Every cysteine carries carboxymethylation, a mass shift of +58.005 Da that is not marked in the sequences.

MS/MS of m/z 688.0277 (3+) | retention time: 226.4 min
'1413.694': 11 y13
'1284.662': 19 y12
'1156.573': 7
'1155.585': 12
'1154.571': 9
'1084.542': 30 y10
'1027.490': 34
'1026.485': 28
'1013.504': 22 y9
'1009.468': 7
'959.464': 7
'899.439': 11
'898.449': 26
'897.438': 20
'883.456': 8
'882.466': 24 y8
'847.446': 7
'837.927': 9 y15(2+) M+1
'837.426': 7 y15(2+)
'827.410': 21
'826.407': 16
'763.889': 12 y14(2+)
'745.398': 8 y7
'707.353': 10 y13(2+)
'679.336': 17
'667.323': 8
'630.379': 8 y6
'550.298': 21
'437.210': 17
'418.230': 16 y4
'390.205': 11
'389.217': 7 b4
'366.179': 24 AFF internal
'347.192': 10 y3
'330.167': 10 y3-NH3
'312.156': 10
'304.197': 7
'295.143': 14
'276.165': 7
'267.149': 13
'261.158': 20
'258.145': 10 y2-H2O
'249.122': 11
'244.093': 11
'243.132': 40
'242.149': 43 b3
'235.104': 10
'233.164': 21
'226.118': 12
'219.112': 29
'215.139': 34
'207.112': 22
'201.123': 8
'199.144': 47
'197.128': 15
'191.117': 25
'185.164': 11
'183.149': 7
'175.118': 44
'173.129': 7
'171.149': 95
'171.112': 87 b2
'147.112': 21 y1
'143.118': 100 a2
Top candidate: AVAFFLESIAMHDIVAAEK
Estimated probability: 0.99
Modified residues: none
Calculated monoisotopic mass: 2061.0605 Da
Precursor mass error: +0.4 ppm
Share of listed intensity explained: 38%
Bonds covered: 14 of 18
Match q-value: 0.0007
Stretches of unproven order: A1-V2, S8-I9, I14-V15, A17-E18
Probably mixed in: VVIEFNKDQLEEFKEAFELFDR/4 at m/z 687.10, with y1 175.118, b2 199.144, y3 437.210, y4 550.298, y5 679.336, y6 826.407, y7 897.438, y8 1026.485

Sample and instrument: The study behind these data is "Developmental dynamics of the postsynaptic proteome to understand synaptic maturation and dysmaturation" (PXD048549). The study's record names Callithrix jacchus and Mus musculus. Experimental condition: health: normal; time: adult; extract: postsynaptic density fraction. Peptides were produced with trypsin as the protease. Instrument used: Q Exactive HF-X. Fragmentation used: HCD.